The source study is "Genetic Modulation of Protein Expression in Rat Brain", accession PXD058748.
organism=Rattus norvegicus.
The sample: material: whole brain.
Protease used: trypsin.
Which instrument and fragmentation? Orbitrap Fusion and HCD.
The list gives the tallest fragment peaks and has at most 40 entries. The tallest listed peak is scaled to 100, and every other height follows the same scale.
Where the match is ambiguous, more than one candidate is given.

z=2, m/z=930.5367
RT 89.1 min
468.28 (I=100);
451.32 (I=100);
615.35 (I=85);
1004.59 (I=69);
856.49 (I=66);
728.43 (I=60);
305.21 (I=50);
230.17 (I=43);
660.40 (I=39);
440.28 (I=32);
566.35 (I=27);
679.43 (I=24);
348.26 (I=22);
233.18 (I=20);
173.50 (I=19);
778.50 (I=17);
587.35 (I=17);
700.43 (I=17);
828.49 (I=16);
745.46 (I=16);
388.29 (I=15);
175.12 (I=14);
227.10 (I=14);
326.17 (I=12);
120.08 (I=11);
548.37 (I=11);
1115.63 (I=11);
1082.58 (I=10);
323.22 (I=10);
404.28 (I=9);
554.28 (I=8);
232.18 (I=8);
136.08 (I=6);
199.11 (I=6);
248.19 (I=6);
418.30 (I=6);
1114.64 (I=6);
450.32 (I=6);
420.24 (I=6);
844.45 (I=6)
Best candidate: (tmtpro)-YFLQPEVLDK(tmtpro), probability 99%
PTMs: a TMTpro tag on the N-terminus and a TMTpro tag on K10
Calculated monoisotopic mass: 1859.0690 Da
Matched intensity: 75%
Backbone bonds with an ion: 8 of 9
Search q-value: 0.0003
Assignments: F immonium 120.08 | Y immonium 136.08 | int(PE-CO) 199.11 | int(PE) 227.10 | whole tag 305.21 | int(PEV) 326.17 | a1+ 440.28 | y1+ 451.32 | b1+ 468.28 | int(PEVLD) 554.28 | y2+ 566.35 | a2+ 587.35 | b2+ 615.35 | y3+ 679.43 | a3+ 700.43 | b3+ 728.43 | y4+ 778.50 | a4+ 828.49 | b4+ 856.49 | y6+ 1004.59 | b6+ 1082.58 | y7-H2O+ 1114.64 | y7-NH3+ 1115.63